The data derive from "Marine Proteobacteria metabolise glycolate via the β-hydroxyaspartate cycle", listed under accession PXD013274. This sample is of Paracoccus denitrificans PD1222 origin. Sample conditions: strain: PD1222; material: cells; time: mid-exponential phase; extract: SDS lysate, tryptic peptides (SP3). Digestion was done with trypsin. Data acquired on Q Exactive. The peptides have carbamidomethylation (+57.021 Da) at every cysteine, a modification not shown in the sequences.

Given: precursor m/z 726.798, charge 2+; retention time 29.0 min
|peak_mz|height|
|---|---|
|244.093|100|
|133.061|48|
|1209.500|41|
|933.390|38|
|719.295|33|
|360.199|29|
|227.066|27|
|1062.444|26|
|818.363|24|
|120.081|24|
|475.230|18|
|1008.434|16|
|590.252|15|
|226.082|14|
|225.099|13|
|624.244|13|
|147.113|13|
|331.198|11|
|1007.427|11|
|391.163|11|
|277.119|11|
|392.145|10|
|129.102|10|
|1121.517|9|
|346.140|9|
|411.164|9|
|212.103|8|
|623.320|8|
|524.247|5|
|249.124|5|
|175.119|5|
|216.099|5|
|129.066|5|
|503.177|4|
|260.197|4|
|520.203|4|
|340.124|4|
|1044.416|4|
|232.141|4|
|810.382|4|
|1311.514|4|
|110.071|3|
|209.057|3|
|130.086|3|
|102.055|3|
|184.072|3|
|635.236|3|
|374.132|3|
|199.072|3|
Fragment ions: 175.119 is y(1) +R, 232.141 is y(2) +G, 360.199 is y(3) +Q, 475.230 is y(4) +D, 590.252 is y(5) +D, 719.295 is y(6) +E, 818.363 is y(7) +V, 933.390 is y(8) +D, 1209.500 is y(10) +FE, 244.093 is b(2) +DQ, 391.163 is b(3) +F, 520.203 is b(4) +E, 635.236 is b(5) +D, 1044.416 is y(9)-H2O, 226.082 is b(2)-H2O, 227.066 is b(2)-NH3, 374.132 is b(3)-NH3, 503.177 is b(4)-NH3, 216.099 is a(2), 249.124 is FE-CO internal, 277.119 is FE internal, 392.145 is FED internal, 102.055 is E immonium, 120.081 is F immonium
Peptide candidates:
  DQFEDVEDDQGR: 0.99
Modifications: none; Chemical formula: C58H85N17O27; Calculated mass: 1451.5801 Da; Intensity explained: 64%; Bond coverage: 10 of 11; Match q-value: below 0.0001; From protein: Ppx/GppA phosphatase (Pden_3989, A1B961); Position in protein: 219-230; Organism: Paracoccus denitrificans